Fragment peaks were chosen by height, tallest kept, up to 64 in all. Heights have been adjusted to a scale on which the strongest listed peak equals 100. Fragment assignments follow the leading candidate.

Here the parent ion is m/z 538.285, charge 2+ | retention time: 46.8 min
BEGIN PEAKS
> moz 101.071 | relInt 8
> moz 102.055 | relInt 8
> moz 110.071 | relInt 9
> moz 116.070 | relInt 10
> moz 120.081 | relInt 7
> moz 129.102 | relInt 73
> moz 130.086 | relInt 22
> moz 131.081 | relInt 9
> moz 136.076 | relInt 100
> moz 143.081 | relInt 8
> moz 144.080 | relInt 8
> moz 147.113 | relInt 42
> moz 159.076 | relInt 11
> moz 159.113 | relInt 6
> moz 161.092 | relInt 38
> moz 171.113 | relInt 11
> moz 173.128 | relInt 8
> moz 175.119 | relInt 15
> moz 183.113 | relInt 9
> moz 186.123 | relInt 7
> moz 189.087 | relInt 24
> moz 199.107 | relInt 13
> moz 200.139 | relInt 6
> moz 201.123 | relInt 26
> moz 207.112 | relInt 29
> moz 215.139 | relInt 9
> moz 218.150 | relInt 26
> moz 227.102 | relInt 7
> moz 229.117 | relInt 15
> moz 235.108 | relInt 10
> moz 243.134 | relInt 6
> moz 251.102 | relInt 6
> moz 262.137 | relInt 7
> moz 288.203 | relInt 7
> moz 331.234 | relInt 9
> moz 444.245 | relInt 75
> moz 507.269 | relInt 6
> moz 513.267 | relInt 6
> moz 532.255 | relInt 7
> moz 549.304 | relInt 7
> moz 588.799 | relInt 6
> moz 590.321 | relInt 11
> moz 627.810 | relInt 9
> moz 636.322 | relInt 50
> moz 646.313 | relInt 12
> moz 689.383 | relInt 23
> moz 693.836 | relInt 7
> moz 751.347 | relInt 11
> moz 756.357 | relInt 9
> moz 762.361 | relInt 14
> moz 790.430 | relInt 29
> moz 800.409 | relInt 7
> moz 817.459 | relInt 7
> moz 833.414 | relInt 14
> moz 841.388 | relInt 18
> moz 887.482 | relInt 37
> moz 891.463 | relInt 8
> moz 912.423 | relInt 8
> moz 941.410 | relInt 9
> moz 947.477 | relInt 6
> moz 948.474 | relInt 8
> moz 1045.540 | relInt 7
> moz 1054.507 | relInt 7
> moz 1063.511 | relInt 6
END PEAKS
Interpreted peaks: 147.113 = y1, 262.137 = y2, 689.383 = y6, 790.430 = y7, 887.482 = y8, 444.245 = y8++, 189.087 = b2, 129.102 = y1-H2O, 130.086 = y1-NH3, 912.423 = b9-NH3, 161.092 = a2, 513.267 = internal PTSNL
Ranked matches:
- TSPTSNLLDK 99%
Elemental formula: C45H78N12O18
Calculated mass: 1074.5557 Da
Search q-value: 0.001
Measured neutral mass: 1074.555 Da
Order taken from the database: T1-S2, S5-L8

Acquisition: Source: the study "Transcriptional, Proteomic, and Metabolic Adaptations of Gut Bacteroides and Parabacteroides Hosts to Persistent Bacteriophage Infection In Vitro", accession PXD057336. Protease for the digest: trypsin. Instrument: Orbitrap Exploris 480, HCD.